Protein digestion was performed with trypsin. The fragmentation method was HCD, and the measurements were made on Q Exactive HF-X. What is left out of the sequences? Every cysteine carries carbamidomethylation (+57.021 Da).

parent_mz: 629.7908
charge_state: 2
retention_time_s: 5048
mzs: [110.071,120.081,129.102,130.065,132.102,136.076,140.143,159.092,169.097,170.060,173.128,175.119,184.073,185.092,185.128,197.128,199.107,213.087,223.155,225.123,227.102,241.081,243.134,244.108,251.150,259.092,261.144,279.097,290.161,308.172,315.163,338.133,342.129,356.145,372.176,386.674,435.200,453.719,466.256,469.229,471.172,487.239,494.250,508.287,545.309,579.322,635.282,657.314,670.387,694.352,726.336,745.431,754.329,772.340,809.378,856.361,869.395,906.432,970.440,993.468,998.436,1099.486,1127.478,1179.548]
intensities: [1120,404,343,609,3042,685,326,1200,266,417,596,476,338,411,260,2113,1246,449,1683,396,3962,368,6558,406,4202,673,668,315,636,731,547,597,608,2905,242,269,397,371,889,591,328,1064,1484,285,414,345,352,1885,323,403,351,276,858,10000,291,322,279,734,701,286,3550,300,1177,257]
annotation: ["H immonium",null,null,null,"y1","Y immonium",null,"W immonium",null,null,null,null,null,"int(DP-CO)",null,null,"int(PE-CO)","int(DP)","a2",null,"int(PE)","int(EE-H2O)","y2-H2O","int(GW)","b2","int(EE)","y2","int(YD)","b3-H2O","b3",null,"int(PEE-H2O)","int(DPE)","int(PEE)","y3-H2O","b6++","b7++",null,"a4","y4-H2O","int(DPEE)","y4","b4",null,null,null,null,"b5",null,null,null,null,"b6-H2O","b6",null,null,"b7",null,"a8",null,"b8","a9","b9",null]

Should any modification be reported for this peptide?
Modifications to report: none.

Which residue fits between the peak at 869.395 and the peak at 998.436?
Here the gap is 129.041, a match for glutamate (E) with its residue mass of 129.043.

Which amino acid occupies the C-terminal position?
L/I (leucine or isoleucine).

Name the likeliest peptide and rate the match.
HLGWYDPEEL
Probability correct: 0.99

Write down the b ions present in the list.
b2, b3, b4, b5, b6, b7, b8 and b9.

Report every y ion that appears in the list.
y1, y2 and y4.

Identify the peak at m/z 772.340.
m/z 772.340 = b6; the first 6 residues (HLGWYD), charge 1+.